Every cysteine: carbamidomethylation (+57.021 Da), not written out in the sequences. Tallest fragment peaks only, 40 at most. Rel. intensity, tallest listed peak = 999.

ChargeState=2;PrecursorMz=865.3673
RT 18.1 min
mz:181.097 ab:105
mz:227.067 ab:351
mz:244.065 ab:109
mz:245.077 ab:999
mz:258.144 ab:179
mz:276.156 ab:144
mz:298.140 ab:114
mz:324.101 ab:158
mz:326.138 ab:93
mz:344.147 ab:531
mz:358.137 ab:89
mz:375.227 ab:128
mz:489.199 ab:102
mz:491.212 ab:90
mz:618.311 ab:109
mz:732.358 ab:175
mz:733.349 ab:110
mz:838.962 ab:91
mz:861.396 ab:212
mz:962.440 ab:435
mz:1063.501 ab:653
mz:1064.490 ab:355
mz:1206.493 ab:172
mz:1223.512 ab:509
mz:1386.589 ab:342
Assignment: EDVYCTTENNEVEK, secure
Molecular formula: C70H108N18O31S
Theoretical neutral mass: 1728.7149 Da
Cleavages seen: 10 of 13
Measured neutral mass: 1728.720 Da
Order taken from the database: E1-D2, N10-E11, E13-K14
Labelled peaks: 227.067 [b2-H2O+]; 245.077 [b2+]; 258.144 [y2-H2O+]; 276.156 [y2+]; 324.101 [internal YC]; 326.138 [b3-H2O+]; 344.147 [b3+]; 358.137 [internal ENN]; 375.227 [y3+]; 489.199 [b4-H2O+]; 618.311 [y5+]; 732.358 [y6+]; 861.396 [y7+]; 962.440 [y8+]; 1063.501 [y9+]; 1206.493 [y10-NH3+]; 1223.512 [y10+]; 1386.589 [y11+]

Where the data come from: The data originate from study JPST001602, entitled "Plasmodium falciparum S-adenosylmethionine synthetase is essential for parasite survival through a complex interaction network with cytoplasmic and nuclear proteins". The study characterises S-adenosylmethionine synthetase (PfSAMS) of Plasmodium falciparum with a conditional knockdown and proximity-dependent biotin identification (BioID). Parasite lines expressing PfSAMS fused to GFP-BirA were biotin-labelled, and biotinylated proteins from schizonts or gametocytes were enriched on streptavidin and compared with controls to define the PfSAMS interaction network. Protease for the digest: trypsin. The experiment used HCD for fragmentation.